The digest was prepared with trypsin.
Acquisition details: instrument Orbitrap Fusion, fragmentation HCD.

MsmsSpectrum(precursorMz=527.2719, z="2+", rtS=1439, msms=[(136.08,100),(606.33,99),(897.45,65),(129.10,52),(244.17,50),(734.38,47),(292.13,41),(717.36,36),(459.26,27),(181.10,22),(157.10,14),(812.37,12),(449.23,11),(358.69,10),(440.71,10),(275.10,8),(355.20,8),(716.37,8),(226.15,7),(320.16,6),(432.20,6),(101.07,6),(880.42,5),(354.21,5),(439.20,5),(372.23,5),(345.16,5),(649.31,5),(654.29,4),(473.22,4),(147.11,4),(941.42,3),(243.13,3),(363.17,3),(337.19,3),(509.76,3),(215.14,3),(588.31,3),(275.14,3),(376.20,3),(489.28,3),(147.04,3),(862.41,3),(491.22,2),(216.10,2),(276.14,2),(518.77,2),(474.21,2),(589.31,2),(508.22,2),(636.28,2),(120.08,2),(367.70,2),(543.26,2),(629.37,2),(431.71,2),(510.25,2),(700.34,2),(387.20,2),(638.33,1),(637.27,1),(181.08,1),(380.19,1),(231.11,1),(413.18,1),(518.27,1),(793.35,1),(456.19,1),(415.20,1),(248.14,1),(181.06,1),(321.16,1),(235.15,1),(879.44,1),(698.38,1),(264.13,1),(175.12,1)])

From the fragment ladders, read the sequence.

With a charge of 2+, the precursor at m/z 527.2719 amounts to 1052.529 Da as a neutral molecule.

Series: y; read from: C-terminus; start: water plus a proton (19.018):
y1 147.11: +128.09 = K
y2 244.17: +97.06 = P
y3 372.23: +128.06 = Q
y4 459.26: +87.03 = S
y5 606.33: +147.07 = F
y6 734.38: +128.05 = Q
y7 897.45: +163.07 = Y
Last y -> MH+ (whole peptide): 156.09 = tentatively R, or G + V, order unknown

In the b series, reading runs from the N-terminus and begins at a proton (1.007):
b(n) 157.10: +156.09 = tentatively R, or G + V, order unknown
b(n) 320.16: +163.06 = Y

Partial sequence: (156.09 Da)YQFSQPK.

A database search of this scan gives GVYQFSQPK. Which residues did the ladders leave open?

156.09 Da is GV, whose residues add up to 156.090.
The whole peptide comes to 1052.529 Da, against 1052.529 measured.

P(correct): 0.99
Labelled peaks: 136.08: immonium Y, 606.33: y5, 897.45: y7, 129.10: a2, 244.17: y2, 734.38: y6, 292.13: YQ internal, 717.36: y6-NH3, 459.26: y4, 157.10: b2, 449.23: y7²⁺, 358.69: y6-H2O²⁺, 440.71: y7-NH3²⁺, 355.20: y3-NH3, 716.37: y6-H2O, 226.15: y2-H2O, 320.16: b3, 101.07: immonium Q, 880.42: y7-NH3, 354.21: y3-H2O, 439.20: YQF internal, 372.23: y3, 345.16: QFS-H2O internal, 147.11: y1, 363.17: QFS internal, 588.31: y5-H2O, 491.22: QFSQ internal, 216.10: SQ internal, 276.14: QF internal, 120.08: immonium F, 367.70: y6²⁺, 518.27: precursor-H2O²⁺, 793.35: b7-NH3, 248.14: QF-CO internal, 879.44: y7-H2O, 264.13: YQ-CO internal